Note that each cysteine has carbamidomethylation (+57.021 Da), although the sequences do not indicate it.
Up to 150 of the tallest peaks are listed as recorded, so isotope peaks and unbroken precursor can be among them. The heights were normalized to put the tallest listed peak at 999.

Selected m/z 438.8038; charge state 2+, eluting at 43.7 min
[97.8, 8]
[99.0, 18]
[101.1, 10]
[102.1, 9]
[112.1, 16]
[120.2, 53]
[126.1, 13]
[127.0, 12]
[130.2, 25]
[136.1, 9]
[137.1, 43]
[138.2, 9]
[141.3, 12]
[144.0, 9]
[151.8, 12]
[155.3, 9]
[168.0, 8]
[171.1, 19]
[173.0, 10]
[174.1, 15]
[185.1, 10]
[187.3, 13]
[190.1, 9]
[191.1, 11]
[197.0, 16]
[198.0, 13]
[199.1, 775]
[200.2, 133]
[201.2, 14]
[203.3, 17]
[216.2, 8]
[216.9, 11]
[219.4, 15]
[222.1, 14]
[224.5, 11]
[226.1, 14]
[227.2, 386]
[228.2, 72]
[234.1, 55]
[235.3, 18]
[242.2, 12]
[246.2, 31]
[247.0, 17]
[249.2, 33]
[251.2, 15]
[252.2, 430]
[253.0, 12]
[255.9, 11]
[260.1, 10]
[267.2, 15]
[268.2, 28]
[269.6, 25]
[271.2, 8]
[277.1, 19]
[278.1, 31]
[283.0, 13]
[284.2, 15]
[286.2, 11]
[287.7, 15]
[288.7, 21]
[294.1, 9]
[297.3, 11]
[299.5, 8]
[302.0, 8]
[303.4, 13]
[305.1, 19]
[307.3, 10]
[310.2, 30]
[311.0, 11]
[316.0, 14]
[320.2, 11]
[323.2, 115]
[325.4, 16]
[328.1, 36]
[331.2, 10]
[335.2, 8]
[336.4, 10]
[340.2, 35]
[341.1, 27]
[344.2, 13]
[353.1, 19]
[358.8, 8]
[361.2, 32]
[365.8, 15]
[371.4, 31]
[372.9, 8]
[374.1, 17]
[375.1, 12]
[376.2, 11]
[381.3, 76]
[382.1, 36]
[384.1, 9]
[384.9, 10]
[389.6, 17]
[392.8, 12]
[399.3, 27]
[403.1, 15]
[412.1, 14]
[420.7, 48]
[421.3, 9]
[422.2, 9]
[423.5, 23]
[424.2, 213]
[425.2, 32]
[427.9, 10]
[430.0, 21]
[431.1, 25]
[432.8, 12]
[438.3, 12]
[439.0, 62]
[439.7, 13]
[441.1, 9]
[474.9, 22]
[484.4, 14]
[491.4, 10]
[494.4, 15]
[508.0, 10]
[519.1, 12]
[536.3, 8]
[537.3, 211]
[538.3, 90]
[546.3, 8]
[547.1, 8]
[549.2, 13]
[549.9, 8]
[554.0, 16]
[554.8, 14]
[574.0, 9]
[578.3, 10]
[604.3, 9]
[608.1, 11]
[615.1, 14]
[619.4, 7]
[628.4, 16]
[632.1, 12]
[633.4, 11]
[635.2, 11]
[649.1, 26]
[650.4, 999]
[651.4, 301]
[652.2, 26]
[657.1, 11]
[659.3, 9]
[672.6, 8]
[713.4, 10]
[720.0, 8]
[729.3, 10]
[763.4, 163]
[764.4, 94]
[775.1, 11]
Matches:
#1 LLLITAPK[+8.0142]	99%
Elemental formula: C36[13C]6H77N7[15N]2O10
Calculated mass: 875.5935 Da
Error: -0.6 ppm
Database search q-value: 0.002
Neutral mass: 875.593 Da
Annotated peaks:
252.2  y2
323.2  y3
424.2  y4
537.3  y5
650.4  y6
763.4  y7
227.2  b2
340.2  b3
137.1  y1-H2O
234.1  y2-H2O
199.1  a2
425.2  y4 iso1
538.3  y5 iso1
651.4  y6 iso1
764.4  y7 iso1

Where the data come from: The analysed material came from Sus scrofa domesticus. Porcine articular cartilage explants were injured (cut) or left uninjured and cultured to study how damaged cartilage surfaces integrate. Newly synthesized proteins were labelled by pulsed SILAC (heavy arginine and lysine for 7 days after a light pre-culture) and the integration tissue was analysed by proteomics. Experimental condition: material: articular cartilage explant; medium: SILAC DMEM with 10% dialyzed FBS, heavy arginine and lysine. The proteins had been digested by trypsin. The instrument was Orbitrap Fusion Lumos, and the fragmentation method was HCD. The fragment scans are low resolution (about ±0.5 m/z).